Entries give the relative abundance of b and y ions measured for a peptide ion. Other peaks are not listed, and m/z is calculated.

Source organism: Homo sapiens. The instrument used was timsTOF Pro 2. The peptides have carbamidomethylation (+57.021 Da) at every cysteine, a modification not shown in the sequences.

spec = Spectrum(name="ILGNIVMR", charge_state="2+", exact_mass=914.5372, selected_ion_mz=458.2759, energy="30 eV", peak_list=[(227.175, 420, "b2"), (398.240, 170, "b4"), (405.228, 191, "y3"), (511.324, 293, "b5"), (518.312, 280, "y4"), (632.355, 219, "y5"), (689.376, 999, "y6"), (802.460, 421, "y7")])

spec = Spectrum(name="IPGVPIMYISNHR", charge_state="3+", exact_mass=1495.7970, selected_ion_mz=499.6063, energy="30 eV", peak_list=[(513.253, 375, "y4"), (517.266, 547, "y8^2"), (565.792, 999, "y9^2"), (708.411, 534, "b7"), (789.400, 435, "y6"), (920.441, 525, "y7"), (1033.525, 202, "y8"), (1130.578, 263, "y9")])

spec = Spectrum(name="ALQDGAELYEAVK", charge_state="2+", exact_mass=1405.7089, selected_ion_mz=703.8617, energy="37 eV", peak_list=[(313.187, 655, "b3"), (317.218, 617, "y3"), (428.214, 999, "b4"), (446.261, 483, "y4"), (556.273, 537, "b6"), (609.324, 944, "y5"), (685.315, 579, "b7"), (722.408, 445, "y6"), (798.399, 466, "b8"), (851.451, 512, "y7"), (922.488, 319, "y8"), (979.509, 588, "y9"), (1094.536, 621, "y10"), (1222.595, 449, "y11")])

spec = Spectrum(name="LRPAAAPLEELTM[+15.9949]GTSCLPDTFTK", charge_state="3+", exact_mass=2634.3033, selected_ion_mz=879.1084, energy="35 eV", peak_list=[(460.272, 544, "b9^2"), (496.277, 471, "y4"), (580.357, 410, "b6"), (581.335, 635, "b11^2"), (631.859, 639, "b12^2"), (687.307, 708, "y12^2"), (708.356, 999, "y6"), (733.887, 590, "b14^2"), (784.411, 573, "b15^2"), (821.440, 106, "y7"), (827.927, 635, "b16^2"), (919.536, 311, "b9"), (964.484, 532, "b18^2"), (981.471, 53, "y8"), (1028.484, 405, "y18^2"), (1068.503, 373, "y9"), (1070.524, 520, "b20^2"), (1194.582, 311, "b22^2"), (1226.572, 479, "y11")])

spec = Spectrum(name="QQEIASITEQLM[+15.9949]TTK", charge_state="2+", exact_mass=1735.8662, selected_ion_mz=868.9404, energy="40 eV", peak_list=[(248.160, 425, "y2"), (349.208, 993, "y3"), (386.167, 724, "b3"), (496.244, 705, "y4"), (499.251, 537, "b4"), (570.288, 849, "b5"), (609.328, 837, "y5"), (657.320, 718, "b6"), (770.404, 524, "b7"), (866.429, 269, "y7"), (871.452, 556, "b8"), (967.477, 999, "y8"), (1000.495, 537, "b9"), (1080.561, 362, "y9"), (1167.593, 687, "y10"), (1238.630, 506, "y11"), (1480.756, 631, "y13")])